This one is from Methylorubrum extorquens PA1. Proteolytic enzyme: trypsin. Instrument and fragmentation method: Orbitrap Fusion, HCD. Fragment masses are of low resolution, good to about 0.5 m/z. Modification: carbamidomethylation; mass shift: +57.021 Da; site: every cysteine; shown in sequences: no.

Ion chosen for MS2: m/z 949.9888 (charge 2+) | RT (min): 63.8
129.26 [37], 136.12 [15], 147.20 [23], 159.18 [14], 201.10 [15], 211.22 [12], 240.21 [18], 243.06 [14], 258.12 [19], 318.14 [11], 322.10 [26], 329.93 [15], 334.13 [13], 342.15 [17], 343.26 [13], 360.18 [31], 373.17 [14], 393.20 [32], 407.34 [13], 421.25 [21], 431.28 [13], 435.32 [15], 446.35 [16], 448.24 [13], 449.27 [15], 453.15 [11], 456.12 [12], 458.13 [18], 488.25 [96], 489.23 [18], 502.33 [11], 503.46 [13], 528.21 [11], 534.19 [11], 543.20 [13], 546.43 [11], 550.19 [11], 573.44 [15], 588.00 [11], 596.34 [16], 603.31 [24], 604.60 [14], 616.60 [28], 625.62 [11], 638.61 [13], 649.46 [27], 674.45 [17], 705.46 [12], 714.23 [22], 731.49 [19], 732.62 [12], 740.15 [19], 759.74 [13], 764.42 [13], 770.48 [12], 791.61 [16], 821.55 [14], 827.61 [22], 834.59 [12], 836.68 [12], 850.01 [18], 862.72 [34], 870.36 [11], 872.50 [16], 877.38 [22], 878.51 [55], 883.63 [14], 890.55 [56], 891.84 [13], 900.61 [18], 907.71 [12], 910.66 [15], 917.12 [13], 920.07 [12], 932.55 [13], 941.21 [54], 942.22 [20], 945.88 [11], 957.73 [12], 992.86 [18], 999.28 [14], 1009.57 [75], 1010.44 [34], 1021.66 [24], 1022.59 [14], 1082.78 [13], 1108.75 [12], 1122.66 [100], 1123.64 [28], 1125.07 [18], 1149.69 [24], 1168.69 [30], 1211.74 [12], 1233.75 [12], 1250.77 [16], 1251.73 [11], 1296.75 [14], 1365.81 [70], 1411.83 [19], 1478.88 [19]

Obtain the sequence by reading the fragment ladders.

The neutral mass calculated from the precursor m/z 949.9888 and charge 2+ is 1897.963 Da.

Series: y; read from: C-terminus; start: water plus a proton (19.018):
y1 147.20: +128.18 = K/Q
y3 360.18: +212.98 = a gap, perhaps G + R, or N + V
y4 431.28: +71.10 = A
y5 488.25: +56.97 = G
y6 603.31: +115.06 = D
y7 731.49: +128.18 = K/Q
y8 878.51: +147.02 = F
y9 1009.57: +131.06 = M
y10 1122.66: +113.09 = L/I
y11 1250.77: +128.11 = K/Q
y12 1365.81: +115.04 = D
y13 1478.88: +113.07 = L/I
Step from the last y ion to MH+: 420.09 = an unread stretch

b ladder, starting at 1.007 for a proton, read from the N-terminus:
b2 201.10: +200.09 = a gap, perhaps A + E, or L/I + S, or T + V
b3 258.12: +57.02 = G
b4 421.25: +163.13 = Y
b6 649.46: +228.21 = a gap, perhaps D + L/I, or E + V, or M + P, or N + N
b8 890.55: +241.09 = a gap, perhaps K/Q + L/I
b9 1021.66: +131.11 = M
b10 1168.69: +147.03 = F
b11 1296.75: +128.06 = K/Q
b12 1411.83: +115.08 = D

So far the sequence reads <200.09>GYLD(K/Q)LMF(K/Q)DGA<212.98>(K/Q), with masses in place of the unread parts. Leu and Ile weigh the same, so both are written L.

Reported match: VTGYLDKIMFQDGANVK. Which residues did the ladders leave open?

200.09 Da is VT, whose residues add up to 200.116.
212.98 Da is NV, whose residues add up to 213.111.
Total: 1897.961 Da calculated, 1897.963 Da from the precursor.

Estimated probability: 0.99
Peak assignments: 129.26 y1-H2O; 136.12 Imm-Y; 147.20 y1; 201.10 b2; 240.21 b3-H2O; 258.12 b3; 360.18 y3; 393.20 a4; 421.25 b4; 431.28 y4; 488.25 y5; 489.23 y5 13C; 603.31 y6; 649.46 b6; 731.49 y7; 740.15 y13++; 821.55 y14++; 850.01 y15++; 872.50 b8-H2O; 878.51 y8; 890.55 b8; 900.61 y16++; 941.21 precursor-H2O++; 1009.57 y9; 1010.44 y9 13C; 1021.66 b9; 1022.59 b9 13C; 1122.66 y10; 1123.64 y10 13C; 1168.69 b10; 1233.75 y11-NH3; 1250.77 y11; 1251.73 y11 13C; 1296.75 b11; 1365.81 y12; 1411.83 b12; 1478.88 y13